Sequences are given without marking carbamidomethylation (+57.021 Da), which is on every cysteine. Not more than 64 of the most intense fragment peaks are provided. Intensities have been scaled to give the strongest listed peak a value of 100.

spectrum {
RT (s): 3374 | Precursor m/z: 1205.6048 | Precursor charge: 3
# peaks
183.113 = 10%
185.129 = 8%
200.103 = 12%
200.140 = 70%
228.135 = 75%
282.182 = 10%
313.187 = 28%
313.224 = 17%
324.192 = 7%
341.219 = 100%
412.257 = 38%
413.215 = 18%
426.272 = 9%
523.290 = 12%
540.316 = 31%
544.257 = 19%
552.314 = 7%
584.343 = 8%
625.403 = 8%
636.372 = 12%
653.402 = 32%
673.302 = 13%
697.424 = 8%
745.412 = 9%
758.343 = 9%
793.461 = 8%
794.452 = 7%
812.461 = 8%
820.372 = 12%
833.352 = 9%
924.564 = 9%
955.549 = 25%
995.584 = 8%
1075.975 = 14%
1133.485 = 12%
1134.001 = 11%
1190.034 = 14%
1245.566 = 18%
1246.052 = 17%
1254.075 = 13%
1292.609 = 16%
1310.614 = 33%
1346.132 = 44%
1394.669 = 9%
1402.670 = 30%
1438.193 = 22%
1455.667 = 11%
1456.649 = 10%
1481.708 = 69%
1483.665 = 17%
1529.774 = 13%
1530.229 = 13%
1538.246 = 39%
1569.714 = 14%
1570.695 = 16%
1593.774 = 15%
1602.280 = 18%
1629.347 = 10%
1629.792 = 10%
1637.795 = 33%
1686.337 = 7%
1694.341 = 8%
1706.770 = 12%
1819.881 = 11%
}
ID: NLLAQISALALQLDSEDLHNYSGSQLFEMHEK, 0.99
Modifications: none | Mass error: +5.6 ppm | Matched intensity: 80% | Backbone bonds with an ion: 21 of 31 | Taxon: Homo sapiens | Observed mass: 3613.793 Da
Identified fragments: 413.215: y(3) +HEK; 544.257: y(4) +M; 673.302: y(5) +E; 820.372: y(6) +F; 1292.609: y(11); 1455.667: y(12) +Y; 1569.714: y(13) +N; 1706.770: y(14) +H; 1075.975: y(18)^2; 1133.485: y(19)^2 +D; 1190.034: y(20)^2 +L; 1254.075: y(21)^2 +Q; 1310.614: y(22)^2 +L; 1346.132: y(23)^2 +A; 1402.670: y(24)^2 +L; 1438.193: y(25)^2 +A; 1481.708: y(26)^2 +S; 1538.246: y(27)^2 +I; 1602.280: y(28)^2 +Q; 1637.795: y(29)^2 +A; 1694.341: y(30)^2 +L; 228.135: b(2) +NL; 341.219: b(3) +L; 412.257: b(4) +A; 540.316: b(5) +Q; 653.402: b(6) +I; 924.564: b(9) +SAL; 995.584: b(10) +A; 1245.566: y(21)-17^2; 1593.774: y(28)-17^2; 324.192: b(3)-17; 523.290: b(5)-17; 636.372: b(6)-17; 793.461: b(8)-18; 794.452: b(8)-17; 200.140: a(2); 313.224: a(3); 625.403: a(6); 185.129: internal LA; 200.103: internal AQ; 313.187: internal LAQ; 426.272: internal LLAQ

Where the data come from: This one is from Homo sapiens. The sample was digested using trypsin. Fragmented using HCD.